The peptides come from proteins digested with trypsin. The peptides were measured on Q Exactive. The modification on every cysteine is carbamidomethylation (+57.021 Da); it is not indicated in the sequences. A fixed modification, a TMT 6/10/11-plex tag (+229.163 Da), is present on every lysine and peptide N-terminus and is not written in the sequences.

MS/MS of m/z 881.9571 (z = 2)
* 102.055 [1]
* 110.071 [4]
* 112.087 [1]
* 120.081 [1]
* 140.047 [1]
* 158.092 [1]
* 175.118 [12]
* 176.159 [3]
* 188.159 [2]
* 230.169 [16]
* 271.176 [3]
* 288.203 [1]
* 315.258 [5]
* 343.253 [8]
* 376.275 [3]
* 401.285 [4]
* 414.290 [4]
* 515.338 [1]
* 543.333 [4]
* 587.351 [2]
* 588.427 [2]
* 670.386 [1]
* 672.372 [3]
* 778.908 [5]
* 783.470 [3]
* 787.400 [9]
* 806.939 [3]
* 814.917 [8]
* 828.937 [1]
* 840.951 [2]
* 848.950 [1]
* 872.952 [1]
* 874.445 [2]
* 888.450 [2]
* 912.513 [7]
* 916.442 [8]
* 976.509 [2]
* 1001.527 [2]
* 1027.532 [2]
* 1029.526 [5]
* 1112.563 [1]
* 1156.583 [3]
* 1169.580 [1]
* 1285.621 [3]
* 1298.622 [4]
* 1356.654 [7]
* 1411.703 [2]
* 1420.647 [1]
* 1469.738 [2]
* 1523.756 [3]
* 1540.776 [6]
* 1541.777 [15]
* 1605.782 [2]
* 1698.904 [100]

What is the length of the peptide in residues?
Length: 13 residues.

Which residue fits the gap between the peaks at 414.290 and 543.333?
A difference of 129.043 is observed; it matches glutamate (E), residue mass 129.043.

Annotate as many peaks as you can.
175.118,y(1) +R
288.203,y(2) +L
401.285,y(3) +L
587.351,y(5) +GE
976.509,y(8) +ELM(+15.99)
1420.647,y(12)
343.253,b(1) +L
414.290,b(2) +A
543.333,b(3) +E
672.372,b(4) +E
787.400,b(5) +D
916.442,b(6) +E
1029.526,b(7) +L
158.092,y(1)-17
271.176,y(2)-17
670.386,y(6)-64
783.470,y(7)-64
912.513,y(8)-64
1027.532,y(9)-64
1156.583,y(10)-64
1285.621,y(11)-64
1356.654,y(12)-64
1112.563,b(8)-64
1169.580,b(9)-64
1298.622,b(10)-64
1411.703,b(11)-64
315.258,a(1)
515.338,a(3)
888.450,a(6)
1001.527,a(7)
872.952,p-18^2+
102.055,immonium E
112.087,immonium R-17
230.169,cleaved tag

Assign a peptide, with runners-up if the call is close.
1. LAEEDELM(+15.99)GELLR (prob. 0.99)

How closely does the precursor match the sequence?
The calculated m/z comes out at 881.9584, for an error of -1.4 ppm.

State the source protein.
Microtubule-actin cross-linking factor 1 (NEMVEDRAFT_v1g189121, A7SF35), residues 1046 to 1058.

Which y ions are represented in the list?
y1, y2, y3, y5, y8 and y12.